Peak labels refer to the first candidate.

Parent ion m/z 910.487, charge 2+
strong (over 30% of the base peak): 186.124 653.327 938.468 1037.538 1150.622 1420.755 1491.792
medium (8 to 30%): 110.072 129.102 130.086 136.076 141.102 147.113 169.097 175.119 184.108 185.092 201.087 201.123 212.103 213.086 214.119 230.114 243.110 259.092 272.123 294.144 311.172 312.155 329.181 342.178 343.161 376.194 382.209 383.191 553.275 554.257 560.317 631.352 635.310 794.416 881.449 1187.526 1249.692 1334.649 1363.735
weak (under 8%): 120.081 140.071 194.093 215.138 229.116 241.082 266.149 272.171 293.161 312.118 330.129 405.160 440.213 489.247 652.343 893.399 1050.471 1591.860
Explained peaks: 136.076 is Imm-Y; 175.119 is y1; 186.124 is internal-NV-CO; 201.123 is internal-TV; 212.103 is b2-H2O; 213.086 is b2-NH3; 214.119 is internal-NV; 230.114 is b2; 243.110 is internal-AGN; 311.172 is b3-H2O; 312.155 is b3-NH3; 329.181 is b3; 342.178 is internal-VAGN; 376.194 is y3; 382.209 is b4-H2O; 383.191 is b4-NH3; 440.213 is b5-NH3; 553.275 is b6-H2O; 554.257 is b6-NH3; 560.317 is y5; 631.352 is y6; 652.343 is b7-H2O; 653.327 is b7-NH3; 794.416 is y7; 881.449 is y8; 938.468 is y9; 1037.538 is y10; 1150.622 is y11; 1249.692 is y12; 1363.735 is y13; 1420.755 is y14; 1491.792 is y15
Sequence: QTVAGNVLVGSYAALSNR, probability 99%
Molecular formula: C78H130N24O26
Calculated mass: 1818.9588 Da
Intensity explained: 73%
Bond coverage: 14 of 17
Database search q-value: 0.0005
Precursor neutral mass: 1818.959 Da

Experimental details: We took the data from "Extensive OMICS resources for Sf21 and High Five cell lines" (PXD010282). Species in the dataset: Spodoptera frugiperda and Trichoplusia ni. Sample details: strain: Sf21; material: cells; extract: tryptic peptides, high pH reversed-phase prefractionated; method: MaxQuant Andromeda peak list, HCD FTMS. The digestion used trypsin. Fragment peaks have been charge-reduced to 1+ wherever their charge could be determined.